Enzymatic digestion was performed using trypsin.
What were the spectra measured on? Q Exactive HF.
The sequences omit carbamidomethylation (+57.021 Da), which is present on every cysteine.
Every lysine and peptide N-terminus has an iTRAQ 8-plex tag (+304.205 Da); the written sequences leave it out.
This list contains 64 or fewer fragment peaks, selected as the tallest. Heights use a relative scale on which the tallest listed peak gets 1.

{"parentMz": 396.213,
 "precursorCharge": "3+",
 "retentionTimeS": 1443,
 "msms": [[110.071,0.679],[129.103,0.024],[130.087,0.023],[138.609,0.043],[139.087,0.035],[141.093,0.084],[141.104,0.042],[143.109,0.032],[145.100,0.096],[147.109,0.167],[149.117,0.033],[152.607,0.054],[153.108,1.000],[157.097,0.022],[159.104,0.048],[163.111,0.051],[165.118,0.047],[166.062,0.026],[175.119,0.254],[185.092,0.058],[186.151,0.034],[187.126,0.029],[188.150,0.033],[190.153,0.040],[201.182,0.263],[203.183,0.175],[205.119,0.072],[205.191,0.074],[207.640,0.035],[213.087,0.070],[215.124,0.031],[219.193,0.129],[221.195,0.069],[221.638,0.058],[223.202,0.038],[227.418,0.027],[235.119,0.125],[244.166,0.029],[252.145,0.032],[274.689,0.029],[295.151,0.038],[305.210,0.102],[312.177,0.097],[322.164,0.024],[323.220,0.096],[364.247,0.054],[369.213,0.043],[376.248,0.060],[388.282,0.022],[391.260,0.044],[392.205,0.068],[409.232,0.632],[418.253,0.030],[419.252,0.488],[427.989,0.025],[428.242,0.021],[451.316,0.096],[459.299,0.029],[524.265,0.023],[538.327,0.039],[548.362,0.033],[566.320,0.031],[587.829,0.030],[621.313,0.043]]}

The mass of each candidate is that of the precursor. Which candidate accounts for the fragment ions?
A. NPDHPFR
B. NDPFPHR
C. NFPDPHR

C = NFPDPHR. Matched ions (b and y): 2 for A, 5 for B and 8 for C.

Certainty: firm, 98%
Assignments: 110.071 -> immonium H, 409.232 -> y3+, 419.252 -> b1+, 175.119 -> y1+, 312.177 -> y2+, 205.119 -> y3++, 392.205 -> y3-NH3+, 391.260 -> a1+, 621.313 -> y5+, 538.327 -> a2+, 295.151 -> y2-NH3+, 566.320 -> b2+, 524.265 -> y4+